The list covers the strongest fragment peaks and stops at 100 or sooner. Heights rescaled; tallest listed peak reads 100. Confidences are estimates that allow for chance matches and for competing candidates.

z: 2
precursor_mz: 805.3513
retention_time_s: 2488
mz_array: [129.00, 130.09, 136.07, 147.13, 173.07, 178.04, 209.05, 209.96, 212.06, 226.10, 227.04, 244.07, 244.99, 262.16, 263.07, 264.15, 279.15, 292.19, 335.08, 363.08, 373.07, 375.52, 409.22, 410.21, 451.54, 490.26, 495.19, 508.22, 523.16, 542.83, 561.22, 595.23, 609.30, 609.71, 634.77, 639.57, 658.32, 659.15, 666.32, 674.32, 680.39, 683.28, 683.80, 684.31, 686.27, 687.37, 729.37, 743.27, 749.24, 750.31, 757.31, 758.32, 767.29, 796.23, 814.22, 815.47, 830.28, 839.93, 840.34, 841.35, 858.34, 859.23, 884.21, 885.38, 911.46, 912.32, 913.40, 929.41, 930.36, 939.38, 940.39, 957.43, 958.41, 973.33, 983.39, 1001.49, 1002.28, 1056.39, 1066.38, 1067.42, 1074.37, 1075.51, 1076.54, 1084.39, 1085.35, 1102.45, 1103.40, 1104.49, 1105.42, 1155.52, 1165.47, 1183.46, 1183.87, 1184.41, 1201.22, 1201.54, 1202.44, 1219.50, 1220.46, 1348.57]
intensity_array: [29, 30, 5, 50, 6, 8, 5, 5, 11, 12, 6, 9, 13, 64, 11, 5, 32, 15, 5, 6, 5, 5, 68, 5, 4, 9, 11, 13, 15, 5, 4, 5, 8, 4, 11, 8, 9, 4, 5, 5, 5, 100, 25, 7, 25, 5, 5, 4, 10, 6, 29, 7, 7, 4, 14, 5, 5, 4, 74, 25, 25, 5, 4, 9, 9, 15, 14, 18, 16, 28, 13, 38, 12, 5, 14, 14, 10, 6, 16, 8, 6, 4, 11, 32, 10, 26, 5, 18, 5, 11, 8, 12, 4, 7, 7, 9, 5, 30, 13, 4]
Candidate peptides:
- EDPH[Carbamidomethyl]AC[Carbamidomethyl]YATVFDK (more likely than not, 75%)
- something else (less likely, 25%)
Annotated peaks: y1 147.13, y2 262.16, y3 409.22, y5 609.30, y6 680.39, y10++ 634.77, y11++ 683.28, b2 244.99, b6 767.29, b7 930.36, b8 1001.49, b9 1102.45, b10 1201.54, y1-NH3 130.09, y2-H2O 244.07, y4-H2O 490.26, b6-H2O 749.24, b7-H2O 912.32, b8-H2O 983.39, b9-H2O 1084.39, b10-H2O 1183.46, y4 or a4 508.22, imm(Y) 136.07, y3 iso1 410.21, b6-H2O iso1 750.31, b9-H2O iso1 1085.35, b9 iso1 1103.40, b10 iso1 1202.44

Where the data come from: The peptides come from proteins digested with trypsin. Spectra were acquired by HCD fragmentation. Fragments were measured at unit resolution, so match them within 0.5 m/z.